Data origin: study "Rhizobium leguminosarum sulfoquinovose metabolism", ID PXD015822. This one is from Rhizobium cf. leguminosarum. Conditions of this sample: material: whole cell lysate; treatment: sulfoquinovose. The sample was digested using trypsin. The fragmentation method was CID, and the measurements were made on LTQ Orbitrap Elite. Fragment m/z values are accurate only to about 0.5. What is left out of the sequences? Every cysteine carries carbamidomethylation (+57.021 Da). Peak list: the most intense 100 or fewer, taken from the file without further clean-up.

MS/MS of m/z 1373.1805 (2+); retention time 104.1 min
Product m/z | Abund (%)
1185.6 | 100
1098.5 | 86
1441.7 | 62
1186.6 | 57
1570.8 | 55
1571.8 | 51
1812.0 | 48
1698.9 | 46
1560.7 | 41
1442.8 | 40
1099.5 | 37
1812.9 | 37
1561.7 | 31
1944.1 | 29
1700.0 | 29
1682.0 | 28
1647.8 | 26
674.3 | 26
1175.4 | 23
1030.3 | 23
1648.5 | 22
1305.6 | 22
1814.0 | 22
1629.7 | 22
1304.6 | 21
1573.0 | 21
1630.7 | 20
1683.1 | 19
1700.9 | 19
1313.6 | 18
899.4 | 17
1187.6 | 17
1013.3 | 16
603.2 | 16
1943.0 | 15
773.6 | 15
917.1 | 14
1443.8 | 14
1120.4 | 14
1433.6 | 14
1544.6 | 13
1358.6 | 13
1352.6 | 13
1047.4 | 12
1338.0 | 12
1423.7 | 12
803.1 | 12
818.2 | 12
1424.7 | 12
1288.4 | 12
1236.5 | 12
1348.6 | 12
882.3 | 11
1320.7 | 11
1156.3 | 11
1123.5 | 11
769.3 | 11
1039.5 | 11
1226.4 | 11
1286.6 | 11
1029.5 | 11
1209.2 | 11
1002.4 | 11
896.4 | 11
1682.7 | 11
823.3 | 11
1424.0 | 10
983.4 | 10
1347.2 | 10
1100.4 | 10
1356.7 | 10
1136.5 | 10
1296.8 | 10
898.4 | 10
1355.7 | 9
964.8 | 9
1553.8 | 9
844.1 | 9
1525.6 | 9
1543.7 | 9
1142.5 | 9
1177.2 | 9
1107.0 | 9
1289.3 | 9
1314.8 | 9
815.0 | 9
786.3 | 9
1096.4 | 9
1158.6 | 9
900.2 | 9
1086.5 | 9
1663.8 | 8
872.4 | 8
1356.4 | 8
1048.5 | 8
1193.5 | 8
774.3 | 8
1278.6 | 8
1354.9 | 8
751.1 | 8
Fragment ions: 674.3 (y6), 773.6 (y7 +V), 872.4 (y8 +V), 1098.5 (y10 +PE), 1185.6 (y11 +S), 1313.6 (y12 +Q), 1441.7 (y14 +AG), 1570.8 (y15 +E), 1698.9 (y16 +Q), 1812.0 (y17 +L), 1943.0 (y18 +M), 603.2 (b5), 803.1 (b7 +SL), 1047.4 (b9 +ML), 1175.4 (b10 +Q), 1304.6 (b11 +E), 1560.7 (b14 +AGQ), 1647.8 (b15 +S), 1553.8 (y15-NH3), 786.3 (b7-NH3), 1029.5 (b9-H2O), 1030.3 (b9-NH3), 1158.6 (b10-NH3), 1286.6 (b11-H2O), 1358.6 (b12-NH3), 1543.7 (b14-NH3), 1629.7 (b15-H2O), 1048.5 (b9 isotope), 1099.5 (y10 isotope), 1186.6 (y11 isotope), 1314.8 (y12 isotope), 1442.8 (y14 isotope), 1561.7 (b14 isotope), 1571.8 (y15 isotope), 1630.7 (b15-H2O isotope), 1700.0 (y16 isotope), 1812.9 (y17 isotope)
Match: MNDNQSLMLQEAGQSPEVVATLLEK
Conf.: 0.90
PTMs: none; Elemental formula: C115H193N31O42S2; Calculated mass: 2744.3361 Da; Share of listed intensity explained: 58%; Neutral mass: 2744.346 Da; Order not shown by the fragments: M1-Q5, S6-L7, A12-G13, P16-E17, A20-K25